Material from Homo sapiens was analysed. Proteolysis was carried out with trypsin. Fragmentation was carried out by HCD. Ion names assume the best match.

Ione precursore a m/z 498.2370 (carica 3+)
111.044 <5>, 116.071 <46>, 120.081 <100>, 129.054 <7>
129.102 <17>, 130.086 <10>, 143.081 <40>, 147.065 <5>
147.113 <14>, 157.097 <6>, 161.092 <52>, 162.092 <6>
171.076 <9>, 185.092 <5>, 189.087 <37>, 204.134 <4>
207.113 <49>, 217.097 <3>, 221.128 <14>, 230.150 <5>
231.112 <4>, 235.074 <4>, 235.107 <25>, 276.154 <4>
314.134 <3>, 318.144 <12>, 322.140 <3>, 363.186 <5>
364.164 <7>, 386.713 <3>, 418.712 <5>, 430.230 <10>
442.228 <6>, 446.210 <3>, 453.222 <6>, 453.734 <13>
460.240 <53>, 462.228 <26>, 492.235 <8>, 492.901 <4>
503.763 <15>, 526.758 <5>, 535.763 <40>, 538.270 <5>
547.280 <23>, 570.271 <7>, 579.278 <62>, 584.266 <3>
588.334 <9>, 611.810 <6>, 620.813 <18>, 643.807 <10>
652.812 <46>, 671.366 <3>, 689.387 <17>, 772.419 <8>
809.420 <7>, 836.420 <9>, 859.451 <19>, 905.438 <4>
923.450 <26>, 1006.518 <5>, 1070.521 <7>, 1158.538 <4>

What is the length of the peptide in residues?
Its length is 13 residues.

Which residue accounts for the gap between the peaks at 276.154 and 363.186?
The two peaks differ by 87.032; this matches serine (S), residue mass 87.032.

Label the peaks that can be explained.
147.113 y1
276.154 y2
363.186 y3
460.240 y4
588.334 y5
689.387 y6
836.420 y7
418.712 y7++
923.450 y8
462.228 y8++
1070.521 y9
535.763 y9++
579.278 y10++
652.812 y11++
189.087 b2
129.102 y1-H2O
130.086 y1-NH3
442.228 y4-H2O
671.366 y6-H2O
772.419 y7-CH4SO
386.713 y7-CH4SO++
859.451 y8-CH4SO
905.438 y8-H2O
430.230 y8-CH4SO++
453.222 y8-H2O++
1006.518 y9-CH4SO
503.763 y9-CH4SO++
526.758 y9-H2O++
547.280 y10-CH4SO++
570.271 y10-H2O++
620.813 y11-CH4SO++
643.807 y11-H2O++
171.076 b2-H2O
318.144 b3-H2O
161.092 a2
492.235 precursor-H2O+++
157.097 internal PS-CO
185.092 internal PS
207.113 internal FS-CO
217.097 internal FS-H2O
230.150 internal TK
235.074 internal SM[+15.9949]
235.107 internal FS
314.134 internal PSE
322.140 internal SFS
120.081 imm. F

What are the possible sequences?
STFSFSM[+15.9949]TKPSEK, 0.99

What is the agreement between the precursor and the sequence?
Theory gives m/z 498.2378; the error is then -1.6 ppm.

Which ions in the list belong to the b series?
b2.